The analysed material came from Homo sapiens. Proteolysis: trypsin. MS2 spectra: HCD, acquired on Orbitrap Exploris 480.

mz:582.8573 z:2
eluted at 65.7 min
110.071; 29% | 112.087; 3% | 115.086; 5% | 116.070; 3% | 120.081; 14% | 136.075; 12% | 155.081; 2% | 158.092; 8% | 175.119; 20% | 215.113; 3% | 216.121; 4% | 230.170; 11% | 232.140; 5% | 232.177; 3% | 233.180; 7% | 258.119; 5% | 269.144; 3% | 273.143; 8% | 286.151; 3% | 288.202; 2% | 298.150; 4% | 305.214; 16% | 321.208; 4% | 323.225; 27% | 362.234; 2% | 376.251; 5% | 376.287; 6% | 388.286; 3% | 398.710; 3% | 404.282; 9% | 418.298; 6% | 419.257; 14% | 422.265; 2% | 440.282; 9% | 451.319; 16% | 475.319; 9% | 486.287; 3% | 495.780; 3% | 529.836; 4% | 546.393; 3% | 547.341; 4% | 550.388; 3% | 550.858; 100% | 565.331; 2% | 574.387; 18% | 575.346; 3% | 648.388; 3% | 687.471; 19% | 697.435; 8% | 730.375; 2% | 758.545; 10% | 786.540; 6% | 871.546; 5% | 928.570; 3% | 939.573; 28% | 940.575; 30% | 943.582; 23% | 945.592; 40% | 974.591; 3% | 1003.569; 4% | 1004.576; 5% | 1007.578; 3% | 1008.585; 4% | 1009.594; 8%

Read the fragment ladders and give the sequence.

Given a precursor m/z of 582.8573 and a charge of 2+, the neutral mass equals 1163.700 Da.

The b series is read from the N-terminus and starts from a proton (1.007):
b1 404.282: +403.275 = V with the terminal +304.21
b2 475.319: +71.037 = A
b3 574.387: +99.068 = V
b4 687.471: +113.084 = L/I
b5 786.540: +99.069 = V
Last b ion to whole peptide (MH+, less water): 360.16 = an open gap

Combined: [TMTpro]-VAVLV[gap 360.16]. These steps give only the mass of each gap. I and L are not distinguished.

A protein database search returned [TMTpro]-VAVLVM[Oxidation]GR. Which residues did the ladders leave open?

The gap of 360.16 is M[Oxidation]GR, calculated 360.158.
Peptide mass: 1163.702 Da (calculated).

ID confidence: secure
Fragment ions: 112.087 [immonium R-NH3]; 158.092 [y1-NH3]; 175.119 [y1]; 215.113 [y2-NH3]; 232.140 [y2]; 305.214 [cleaved tag]; 376.287 [a1]; 404.282 [b1]; 475.319 [b2]; 546.393 [a3]; 550.858 [p-CH4SO 2+]; 574.387 [b3]; 687.471 [b4]; 697.435 [y7-CH4SO]; 758.545 [a5]; 786.540 [b5]